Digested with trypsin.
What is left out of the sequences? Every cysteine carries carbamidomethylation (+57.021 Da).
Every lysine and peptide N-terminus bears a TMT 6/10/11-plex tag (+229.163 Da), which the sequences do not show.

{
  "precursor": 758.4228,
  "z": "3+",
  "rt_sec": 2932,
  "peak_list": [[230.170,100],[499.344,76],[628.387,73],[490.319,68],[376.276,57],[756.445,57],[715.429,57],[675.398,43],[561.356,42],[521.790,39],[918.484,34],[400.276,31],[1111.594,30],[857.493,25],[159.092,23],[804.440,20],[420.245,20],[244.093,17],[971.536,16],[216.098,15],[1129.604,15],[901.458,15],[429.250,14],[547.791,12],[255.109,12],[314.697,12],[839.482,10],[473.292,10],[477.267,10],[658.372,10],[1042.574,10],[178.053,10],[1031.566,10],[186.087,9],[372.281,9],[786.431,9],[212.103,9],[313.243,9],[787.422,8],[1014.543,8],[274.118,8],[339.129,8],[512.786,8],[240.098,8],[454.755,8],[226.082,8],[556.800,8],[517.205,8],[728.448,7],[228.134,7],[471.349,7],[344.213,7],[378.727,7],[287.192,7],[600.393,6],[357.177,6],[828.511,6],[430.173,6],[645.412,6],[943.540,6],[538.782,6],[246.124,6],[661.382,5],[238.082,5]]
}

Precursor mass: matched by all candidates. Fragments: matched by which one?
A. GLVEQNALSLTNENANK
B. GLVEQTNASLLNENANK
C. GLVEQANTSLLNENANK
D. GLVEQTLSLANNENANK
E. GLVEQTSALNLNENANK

Choice B, GLVEQTNASLLNENANK. Matching the b and y ions to the spectrum gives 11 for A, 16 for B, 14 for C, 12 for D and 13 for E.

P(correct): 99%
Fragment annotation: tag ion = 230.170 | b3 = 499.344 | b4 = 628.387 | y2 = 490.319 | y1 = 376.276 | b5 = 756.445 | y4 = 675.398 | y3 = 561.356 | y6 = 918.484 | b2 = 400.276 | b9-H2O = 1111.594 | b6 = 857.493 | y5 = 804.440 | int(NE) = 244.093 | b7 = 971.536 | int(TN) = 216.098 | b9 = 1129.604 | y6-NH3 = 901.458 | b6-H2O = 839.482 | y2-NH3 = 473.292 | y4-NH3 = 658.372 | b8 = 1042.574 | y7 = 1031.566 | int(NA) = 186.087 | a2 = 372.281 | y5-H2O = 786.431 | y5-NH3 = 787.422 | y7-NH3 = 1014.543 | int(NE-H2O) = 226.082 | a5 = 728.448 | int(LN) = 228.134 | a3 = 471.349 | b1 = 287.192 | a4 = 600.393 | int(VEQ) = 357.177 | a7 = 943.540